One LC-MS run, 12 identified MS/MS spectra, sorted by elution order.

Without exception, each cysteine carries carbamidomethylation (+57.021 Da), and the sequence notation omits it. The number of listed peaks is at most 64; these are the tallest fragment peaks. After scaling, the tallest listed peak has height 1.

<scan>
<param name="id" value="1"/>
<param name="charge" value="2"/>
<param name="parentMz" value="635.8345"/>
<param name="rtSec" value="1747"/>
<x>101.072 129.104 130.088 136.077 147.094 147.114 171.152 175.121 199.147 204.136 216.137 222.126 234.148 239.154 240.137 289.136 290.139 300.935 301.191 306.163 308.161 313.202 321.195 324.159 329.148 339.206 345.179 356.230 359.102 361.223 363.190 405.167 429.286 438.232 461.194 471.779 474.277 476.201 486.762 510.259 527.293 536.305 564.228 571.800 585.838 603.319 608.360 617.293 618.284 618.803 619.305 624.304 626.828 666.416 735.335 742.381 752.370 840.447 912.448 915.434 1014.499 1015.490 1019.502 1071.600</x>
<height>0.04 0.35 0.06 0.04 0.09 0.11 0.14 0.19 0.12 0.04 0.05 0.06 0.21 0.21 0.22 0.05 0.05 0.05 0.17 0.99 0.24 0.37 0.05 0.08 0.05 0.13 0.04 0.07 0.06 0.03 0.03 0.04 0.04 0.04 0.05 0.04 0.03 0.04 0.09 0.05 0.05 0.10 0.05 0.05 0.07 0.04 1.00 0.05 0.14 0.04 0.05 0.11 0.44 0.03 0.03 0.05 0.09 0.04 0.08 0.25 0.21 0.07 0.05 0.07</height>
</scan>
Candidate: QKVYQNFESK (99%)
Formula: C57H87N15O18
Precursor mass error: +15.0 ppm
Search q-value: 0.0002
Measured neutral mass: 1269.654 Da
Assigned peaks:
mz,ion
626.828,parent-H2O^2+
129.104,y1-H2O
915.434,y7
240.137,b2-NH3
239.154,b2-H2O
234.148,y2
1014.499,y8
339.206,b3-NH3
624.304,y5
147.114,y1
752.370,y6
356.230,b3
130.088,y1-NH3
1019.502,b8-H2O
216.137,y2-H2O
571.800,y9^2+
510.259,y4
345.179,y3-H2O
136.077,imm. Y
101.072,a1
735.335,y6-NH3
363.190,y3

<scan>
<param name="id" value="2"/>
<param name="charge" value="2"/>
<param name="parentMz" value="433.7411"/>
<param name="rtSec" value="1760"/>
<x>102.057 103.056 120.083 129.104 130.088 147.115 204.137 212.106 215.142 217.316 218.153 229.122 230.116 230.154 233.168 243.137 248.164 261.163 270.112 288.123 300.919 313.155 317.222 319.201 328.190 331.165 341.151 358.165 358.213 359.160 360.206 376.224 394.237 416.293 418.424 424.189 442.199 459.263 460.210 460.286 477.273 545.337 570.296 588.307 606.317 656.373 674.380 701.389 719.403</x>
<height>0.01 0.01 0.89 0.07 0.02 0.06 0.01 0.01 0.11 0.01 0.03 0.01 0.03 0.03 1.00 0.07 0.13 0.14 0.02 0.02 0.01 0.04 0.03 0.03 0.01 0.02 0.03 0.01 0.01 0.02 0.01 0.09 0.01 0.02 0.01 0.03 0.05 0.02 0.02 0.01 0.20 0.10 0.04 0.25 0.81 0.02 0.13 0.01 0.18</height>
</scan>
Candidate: FIETGATK (99%)
Formula: C39H63N9O13
Precursor mass error: +15.1 ppm
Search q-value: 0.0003
Measured neutral mass: 865.468 Da
Assigned peaks:
mz,ion
233.168,a2
120.083,imm. F
606.317,y6
588.307,y6-H2O
477.273,y5
719.403,y7
261.163,b2
248.164,y2
215.142,internal IE-CO
376.224,y4
129.104,y1-H2O
243.137,internal IE
147.115,y1
230.154,y2-H2O
319.201,y3
230.116,internal TGA
359.160,internal ETGA
331.165,internal TGAT
130.088,y1-NH3
459.263,y5-H2O
270.112,internal ETG-H2O
288.123,internal ETG
360.206,y7^2+
701.389,y7-H2O
102.057,imm. E
212.106,internal TGA-H2O
358.213,y4-H2O

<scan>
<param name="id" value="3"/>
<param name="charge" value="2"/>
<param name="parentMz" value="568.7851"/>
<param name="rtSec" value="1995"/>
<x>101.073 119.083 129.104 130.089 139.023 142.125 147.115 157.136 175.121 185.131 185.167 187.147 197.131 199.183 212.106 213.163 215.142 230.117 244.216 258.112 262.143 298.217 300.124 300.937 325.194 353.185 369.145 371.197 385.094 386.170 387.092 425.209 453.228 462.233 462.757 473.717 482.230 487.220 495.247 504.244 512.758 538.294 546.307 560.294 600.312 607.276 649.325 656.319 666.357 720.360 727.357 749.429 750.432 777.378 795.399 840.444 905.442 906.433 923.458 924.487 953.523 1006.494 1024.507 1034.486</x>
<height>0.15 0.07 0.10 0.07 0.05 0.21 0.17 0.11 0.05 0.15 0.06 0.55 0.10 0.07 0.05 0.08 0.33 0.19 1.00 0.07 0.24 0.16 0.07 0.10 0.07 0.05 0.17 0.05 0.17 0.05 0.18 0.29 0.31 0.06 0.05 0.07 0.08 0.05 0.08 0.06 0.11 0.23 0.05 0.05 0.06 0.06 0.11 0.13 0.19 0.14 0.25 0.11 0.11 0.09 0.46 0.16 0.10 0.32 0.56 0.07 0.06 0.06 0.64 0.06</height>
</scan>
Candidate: DTTVLESTDR (90%)
Formula: C45H77N13O21
Precursor mass error: +17.5 ppm
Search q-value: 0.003
Measured neutral mass: 1135.556 Da
Assigned peaks:
mz,ion
720.360,y6
300.124,b3-H2O
607.276,y5
175.121,y1

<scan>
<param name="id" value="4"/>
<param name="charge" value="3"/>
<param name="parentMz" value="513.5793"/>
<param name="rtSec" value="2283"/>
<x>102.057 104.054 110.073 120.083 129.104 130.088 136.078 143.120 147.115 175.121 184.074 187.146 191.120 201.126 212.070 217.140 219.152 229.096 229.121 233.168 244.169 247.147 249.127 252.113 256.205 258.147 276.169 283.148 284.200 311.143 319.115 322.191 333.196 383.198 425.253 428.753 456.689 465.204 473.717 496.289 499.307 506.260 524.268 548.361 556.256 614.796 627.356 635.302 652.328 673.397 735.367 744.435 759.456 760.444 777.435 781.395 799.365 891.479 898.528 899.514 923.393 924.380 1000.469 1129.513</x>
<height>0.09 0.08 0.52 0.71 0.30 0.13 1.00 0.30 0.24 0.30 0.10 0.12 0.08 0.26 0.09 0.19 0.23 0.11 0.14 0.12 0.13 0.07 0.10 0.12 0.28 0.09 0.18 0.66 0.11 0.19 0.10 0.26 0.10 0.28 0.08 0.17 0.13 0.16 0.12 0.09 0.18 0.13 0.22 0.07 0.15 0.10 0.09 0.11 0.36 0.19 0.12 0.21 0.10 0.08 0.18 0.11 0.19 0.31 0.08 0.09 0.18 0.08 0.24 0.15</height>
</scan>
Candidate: YFVEDEETHIEK (90%)
Formula: C69H99N15O25
Precursor mass error: +14.5 ppm
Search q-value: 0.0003
Measured neutral mass: 1537.716 Da
Assigned peaks:
mz,ion
136.078,imm. Y
120.083,imm. F
283.148,a2
110.073,imm. H
129.104,y1-H2O
147.115,y1
1000.469,y8
311.143,b2
556.256,y9-H2O^2+
1129.513,y9
130.088,y1-NH3
614.796,y10^2+
102.057,imm. E
627.356,y5
258.147,y2-H2O

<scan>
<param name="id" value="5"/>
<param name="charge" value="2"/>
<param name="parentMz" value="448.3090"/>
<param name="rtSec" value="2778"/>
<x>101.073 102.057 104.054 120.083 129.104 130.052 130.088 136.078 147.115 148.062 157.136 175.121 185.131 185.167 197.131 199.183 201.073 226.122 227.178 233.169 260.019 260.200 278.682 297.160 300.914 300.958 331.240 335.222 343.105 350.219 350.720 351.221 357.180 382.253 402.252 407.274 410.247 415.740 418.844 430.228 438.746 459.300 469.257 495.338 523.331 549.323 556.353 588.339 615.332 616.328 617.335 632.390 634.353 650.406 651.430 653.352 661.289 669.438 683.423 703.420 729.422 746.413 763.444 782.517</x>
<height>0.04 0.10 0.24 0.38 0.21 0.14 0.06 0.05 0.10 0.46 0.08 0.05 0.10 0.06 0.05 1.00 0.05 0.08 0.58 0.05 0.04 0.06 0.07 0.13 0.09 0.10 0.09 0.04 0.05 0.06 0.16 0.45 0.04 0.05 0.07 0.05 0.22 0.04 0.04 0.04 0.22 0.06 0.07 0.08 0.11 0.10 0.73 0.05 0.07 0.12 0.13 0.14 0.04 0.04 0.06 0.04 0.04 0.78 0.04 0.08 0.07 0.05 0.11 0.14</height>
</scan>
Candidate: IILPQAIK (99%)
Formula: C43H78N10O10
Precursor mass error: +14.7 ppm
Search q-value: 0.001
Measured neutral mass: 894.603 Da
Assigned peaks:
mz,ion
199.183,a2
669.438,y6
556.353,y5
227.178,b2
410.247,internal LPQA
129.104,y1-H2O
782.517,y7
297.160,internal PQA
147.115,y1
185.131,internal AI
331.240,y3
226.122,internal PQ
157.136,internal AI-CO
278.682,y5^2+
260.200,y2
459.300,y4
130.088,y1-NH3
335.222,y6^2+
101.073,imm. Q

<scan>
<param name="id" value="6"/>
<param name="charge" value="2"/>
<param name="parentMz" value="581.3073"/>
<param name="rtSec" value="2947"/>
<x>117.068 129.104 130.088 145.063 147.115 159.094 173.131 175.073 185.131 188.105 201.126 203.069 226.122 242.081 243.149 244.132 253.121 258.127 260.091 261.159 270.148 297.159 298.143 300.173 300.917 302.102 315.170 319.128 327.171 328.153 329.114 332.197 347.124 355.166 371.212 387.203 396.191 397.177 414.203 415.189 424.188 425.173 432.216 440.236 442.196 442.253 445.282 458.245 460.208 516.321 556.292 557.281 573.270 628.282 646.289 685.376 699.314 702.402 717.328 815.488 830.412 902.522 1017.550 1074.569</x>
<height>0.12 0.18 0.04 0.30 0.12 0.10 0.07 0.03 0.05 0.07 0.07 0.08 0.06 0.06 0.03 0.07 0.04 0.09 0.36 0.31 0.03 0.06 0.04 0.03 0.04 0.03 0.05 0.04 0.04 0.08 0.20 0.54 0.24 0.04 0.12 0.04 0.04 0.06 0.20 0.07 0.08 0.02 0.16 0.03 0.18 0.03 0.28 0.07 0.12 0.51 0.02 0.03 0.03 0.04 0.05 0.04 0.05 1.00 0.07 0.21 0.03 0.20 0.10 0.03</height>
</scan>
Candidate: SGDSLWAIANK (99%)
Formula: C51H80N14O17
Precursor mass error: +15.0 ppm
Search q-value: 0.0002
Measured neutral mass: 1160.600 Da
Assigned peaks:
mz,ion
702.402,y6
332.197,y3
516.321,y5
260.091,b3
261.159,y2
145.063,b2
445.282,y4
347.124,b4
815.488,y7
902.522,y8
329.114,b4-H2O
129.104,y1-H2O
442.196,b5-H2O
432.216,a5
147.115,y1
117.068,a2
371.212,internal LWA
460.208,b5
1017.550,y9
159.094,imm. W
258.127,internal WA
203.069,internal DS
244.132,y2-NH3
173.131,internal SL-CO
201.126,internal SL
458.245,internal SLWA
717.328,b7
242.081,b3-H2O
646.289,b6
699.314,b7-H2O
185.131,internal AI
315.170,y3-NH3
628.282,b6-H2O
319.128,a4
130.088,y1-NH3
685.376,y6-NH3
1074.569,y10
300.173,internal LW
175.073,internal DS-CO
442.253,internal WAIA
830.412,b8
243.149,y2-H2O

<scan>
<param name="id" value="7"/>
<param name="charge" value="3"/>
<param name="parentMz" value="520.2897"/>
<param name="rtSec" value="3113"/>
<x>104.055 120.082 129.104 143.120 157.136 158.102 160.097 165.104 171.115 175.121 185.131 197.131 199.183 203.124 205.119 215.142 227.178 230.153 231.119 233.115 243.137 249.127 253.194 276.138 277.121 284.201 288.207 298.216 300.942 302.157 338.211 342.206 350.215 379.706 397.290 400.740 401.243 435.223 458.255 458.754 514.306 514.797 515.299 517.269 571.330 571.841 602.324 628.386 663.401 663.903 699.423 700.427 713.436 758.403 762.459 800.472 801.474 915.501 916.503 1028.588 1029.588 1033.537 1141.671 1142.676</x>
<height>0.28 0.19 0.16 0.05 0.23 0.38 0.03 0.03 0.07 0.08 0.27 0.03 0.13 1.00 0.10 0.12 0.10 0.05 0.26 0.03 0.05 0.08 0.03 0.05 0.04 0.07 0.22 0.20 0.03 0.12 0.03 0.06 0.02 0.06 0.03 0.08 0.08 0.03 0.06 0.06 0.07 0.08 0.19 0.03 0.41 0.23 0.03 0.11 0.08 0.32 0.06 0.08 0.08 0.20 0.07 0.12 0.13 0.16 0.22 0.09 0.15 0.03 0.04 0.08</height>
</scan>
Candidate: ELIAVFQPHTFTR (90%)
Formula: C73H111N19O19
Precursor mass error: +10.8 ppm
Measured neutral mass: 1557.847 Da
Assigned peaks:
mz,ion
758.403,y6
120.082,imm. F
215.142,a2
175.121,y1
379.706,y6^2+
243.137,b2
338.211,b3-H2O
602.324,y10^2+
517.269,y8^2+
1033.537,y8
435.223,y7-NH3^2+
Probable second peptide in the scan: MVAILLDTKGPEIR (3+), giving b2 231.119, y2 288.207, b3 302.157, y4 514.306, y5 571.330, y6 699.423, y7 800.472, y8 915.501, y9 1028.588, y10 1141.671

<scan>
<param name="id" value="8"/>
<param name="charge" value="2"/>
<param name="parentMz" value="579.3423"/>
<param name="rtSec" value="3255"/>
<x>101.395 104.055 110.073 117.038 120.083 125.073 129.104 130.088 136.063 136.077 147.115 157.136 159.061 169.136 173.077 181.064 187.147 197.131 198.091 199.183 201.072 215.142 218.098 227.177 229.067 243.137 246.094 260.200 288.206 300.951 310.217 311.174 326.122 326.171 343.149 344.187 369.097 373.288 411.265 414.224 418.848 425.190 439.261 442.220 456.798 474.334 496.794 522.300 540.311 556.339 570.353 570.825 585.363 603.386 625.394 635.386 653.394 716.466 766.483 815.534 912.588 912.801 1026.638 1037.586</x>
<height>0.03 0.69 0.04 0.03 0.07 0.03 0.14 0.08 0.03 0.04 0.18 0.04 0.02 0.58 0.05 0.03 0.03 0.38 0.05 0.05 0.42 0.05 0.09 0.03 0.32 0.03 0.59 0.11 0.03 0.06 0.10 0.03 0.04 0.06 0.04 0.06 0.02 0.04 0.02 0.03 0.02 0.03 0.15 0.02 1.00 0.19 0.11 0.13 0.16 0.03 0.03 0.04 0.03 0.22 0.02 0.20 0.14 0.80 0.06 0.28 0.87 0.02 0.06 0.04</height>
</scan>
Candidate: MNPVIETIIK (99%)
Formula: C52H92N12O15S
Precursor mass error: +15.1 ppm
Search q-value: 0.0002
Measured neutral mass: 1156.670 Da
Assigned peaks:
mz,ion
456.798,y8^2+
912.588,y8
716.466,y6
104.055,imm. M
246.094,b2
169.136,internal PV-CO
197.131,internal PV
229.067,b2-NH3
815.534,y7
603.386,y5
474.334,y4
147.115,y1
540.311,internal PVIET
439.261,internal PVIE
129.104,y1-H2O
653.394,internal PVIETI
260.200,y2
310.217,internal PVI
218.098,a2
130.088,y1-NH3
344.187,internal IET
1026.638,y9
215.142,internal TI
199.183,internal II-CO
326.122,b3-NH3
343.149,b3
373.288,y3
570.825,parent-NH3^2+
425.190,b4-NH3
311.174,internal NPV
187.147,internal TI-CO
414.224,a4
243.137,internal IE
227.177,internal II
585.363,y5-H2O
442.220,b4

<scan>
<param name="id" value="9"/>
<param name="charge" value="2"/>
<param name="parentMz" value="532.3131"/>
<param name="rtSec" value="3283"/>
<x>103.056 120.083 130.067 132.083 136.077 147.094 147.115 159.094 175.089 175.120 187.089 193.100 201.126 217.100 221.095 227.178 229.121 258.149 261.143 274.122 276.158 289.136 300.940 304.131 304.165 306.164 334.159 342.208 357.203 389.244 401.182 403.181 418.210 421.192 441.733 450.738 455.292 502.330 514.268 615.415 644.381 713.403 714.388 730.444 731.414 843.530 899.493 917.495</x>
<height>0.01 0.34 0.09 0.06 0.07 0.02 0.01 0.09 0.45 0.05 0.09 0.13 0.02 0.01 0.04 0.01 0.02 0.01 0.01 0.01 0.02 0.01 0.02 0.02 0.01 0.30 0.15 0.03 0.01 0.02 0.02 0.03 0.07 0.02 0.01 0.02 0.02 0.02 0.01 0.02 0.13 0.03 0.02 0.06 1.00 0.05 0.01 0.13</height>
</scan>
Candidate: GYIDILIEK (99%)
Formula: C50H82N10O15
Precursor mass error: +14.6 ppm
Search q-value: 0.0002
Measured neutral mass: 1062.612 Da
Assigned peaks:
mz,ion
193.100,a2
136.077,imm. Y
730.444,y6
843.530,y7
221.095,b2
615.415,y5
502.330,y4
389.244,y3
276.158,y2
899.493,b8-H2O
258.149,y2-H2O
147.115,y1
Probable second peptide in the scan: FWSLLNER (2+), giving y1 175.120, y2 304.165, b2 334.159, y3 418.210, b3 421.192, y5 644.381, y6 731.414, y7 917.495

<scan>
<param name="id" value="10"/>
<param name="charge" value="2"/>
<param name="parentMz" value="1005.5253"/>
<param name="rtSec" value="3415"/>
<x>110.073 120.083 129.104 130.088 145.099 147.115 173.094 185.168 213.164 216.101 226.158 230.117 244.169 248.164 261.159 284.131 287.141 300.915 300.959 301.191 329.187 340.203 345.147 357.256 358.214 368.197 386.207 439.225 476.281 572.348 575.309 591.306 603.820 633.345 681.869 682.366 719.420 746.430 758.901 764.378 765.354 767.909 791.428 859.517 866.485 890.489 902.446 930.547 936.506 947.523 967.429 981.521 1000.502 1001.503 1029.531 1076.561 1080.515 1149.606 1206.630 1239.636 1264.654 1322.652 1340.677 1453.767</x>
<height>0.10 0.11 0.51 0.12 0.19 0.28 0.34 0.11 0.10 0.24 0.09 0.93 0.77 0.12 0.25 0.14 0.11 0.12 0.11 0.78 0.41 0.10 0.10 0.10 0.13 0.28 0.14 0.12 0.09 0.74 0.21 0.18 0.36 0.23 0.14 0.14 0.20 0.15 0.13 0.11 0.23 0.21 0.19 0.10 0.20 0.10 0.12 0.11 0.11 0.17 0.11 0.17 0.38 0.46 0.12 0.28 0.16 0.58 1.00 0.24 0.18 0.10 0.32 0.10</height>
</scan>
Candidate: VLGTGEITYGEVTVDLDTK (90%)
Formula: C88H144N20O33
Precursor mass error: +7.7 ppm
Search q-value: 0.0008
Measured neutral mass: 2009.036 Da
Assigned peaks:
mz,ion
129.104,y1-H2O
1340.677,y12
147.115,y1
1076.561,y10
1239.636,y11
791.428,y7
591.306,y5
130.088,y1-NH3
248.164,y2
185.168,a2
1453.767,y13
890.489,y8
213.164,b2
1322.652,y12-H2O
476.281,y4

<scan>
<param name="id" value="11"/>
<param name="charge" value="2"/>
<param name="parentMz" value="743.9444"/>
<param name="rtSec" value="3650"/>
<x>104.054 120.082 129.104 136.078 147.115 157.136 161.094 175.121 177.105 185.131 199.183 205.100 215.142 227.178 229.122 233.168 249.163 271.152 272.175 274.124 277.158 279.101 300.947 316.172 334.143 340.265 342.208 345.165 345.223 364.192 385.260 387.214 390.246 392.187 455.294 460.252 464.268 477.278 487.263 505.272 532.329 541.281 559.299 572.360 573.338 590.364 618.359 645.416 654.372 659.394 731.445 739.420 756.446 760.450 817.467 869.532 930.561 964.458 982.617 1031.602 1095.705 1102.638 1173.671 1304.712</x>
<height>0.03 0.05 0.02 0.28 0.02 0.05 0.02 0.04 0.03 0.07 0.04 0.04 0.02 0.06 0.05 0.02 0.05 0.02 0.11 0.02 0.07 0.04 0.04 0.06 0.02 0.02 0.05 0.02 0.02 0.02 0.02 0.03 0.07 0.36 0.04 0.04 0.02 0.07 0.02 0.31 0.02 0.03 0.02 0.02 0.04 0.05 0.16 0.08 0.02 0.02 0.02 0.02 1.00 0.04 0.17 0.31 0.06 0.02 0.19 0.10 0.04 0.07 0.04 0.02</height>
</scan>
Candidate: IDYLLLPSGGLGLR (99%)
Formula: C69H115N17O19
Precursor mass error: +12.6 ppm
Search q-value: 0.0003
Measured neutral mass: 1485.874 Da
Assigned peaks:
mz,ion
756.446,y8
392.187,b3
869.532,y9
505.272,b4
136.078,imm. Y
982.617,y10
618.359,b5
277.158,internal YL
477.278,a4
390.246,internal YLL
227.178,internal LL
229.122,b2
590.364,a5
249.163,internal YL-CO
1095.705,y11
175.121,y1
199.183,internal LL-CO
279.101,internal DY
659.394,y7
731.445,b6
572.360,y6
739.420,y8-NH3
340.265,internal LLL
364.192,a3
487.263,b4-H2O

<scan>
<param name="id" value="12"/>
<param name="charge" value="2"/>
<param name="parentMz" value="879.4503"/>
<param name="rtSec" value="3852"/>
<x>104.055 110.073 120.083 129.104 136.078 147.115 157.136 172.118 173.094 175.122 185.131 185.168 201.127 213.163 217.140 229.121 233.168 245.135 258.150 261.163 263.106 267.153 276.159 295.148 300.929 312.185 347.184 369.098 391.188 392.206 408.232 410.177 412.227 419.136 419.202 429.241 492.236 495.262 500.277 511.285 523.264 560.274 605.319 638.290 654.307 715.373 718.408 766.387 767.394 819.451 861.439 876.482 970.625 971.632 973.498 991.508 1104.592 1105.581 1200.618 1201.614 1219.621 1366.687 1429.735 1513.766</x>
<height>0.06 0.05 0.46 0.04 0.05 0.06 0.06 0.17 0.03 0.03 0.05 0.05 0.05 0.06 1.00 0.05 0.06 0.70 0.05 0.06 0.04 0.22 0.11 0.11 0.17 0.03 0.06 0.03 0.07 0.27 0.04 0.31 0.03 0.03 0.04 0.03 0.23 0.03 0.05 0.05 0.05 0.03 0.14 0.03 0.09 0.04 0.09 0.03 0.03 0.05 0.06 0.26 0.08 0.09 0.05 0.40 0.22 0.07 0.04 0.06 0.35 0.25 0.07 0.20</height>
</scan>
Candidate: MIFFDIDGTLLTDEK (99%)
Formula: C80H124N16O26S
Precursor mass error: +15.2 ppm
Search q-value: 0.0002
Measured neutral mass: 1756.886 Da
Assigned peaks:
mz,ion
217.140,a2
245.135,b2
120.083,imm. F
991.508,y9
1219.621,y11
410.177,internal FFD
392.206,b3
876.482,y8
1366.687,y12
492.236,y4
1104.592,y10
267.153,internal FF-CO
1513.766,y13
605.319,y5
295.148,internal FF
276.159,y2
654.307,b5
718.408,y6
391.188,y3
261.163,internal IF
147.115,y1
104.055,imm. M
233.168,internal IF-CO
1201.614,y11-H2O
258.150,y2-H2O
229.121,internal DI
819.451,y7
201.127,internal DI-CO
523.264,internal IFFD
973.498,y9-H2O
263.106,internal FD
129.104,y1-H2O
408.232,internal IFF
767.394,b6

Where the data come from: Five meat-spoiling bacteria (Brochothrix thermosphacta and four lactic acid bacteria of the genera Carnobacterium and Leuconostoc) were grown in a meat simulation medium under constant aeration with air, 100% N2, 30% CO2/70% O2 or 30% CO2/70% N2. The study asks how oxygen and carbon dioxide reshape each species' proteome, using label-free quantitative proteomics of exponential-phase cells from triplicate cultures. The protease here was trypsin. The instrument in this experiment was Q Exactive HF-X; ions were fragmented by HCD.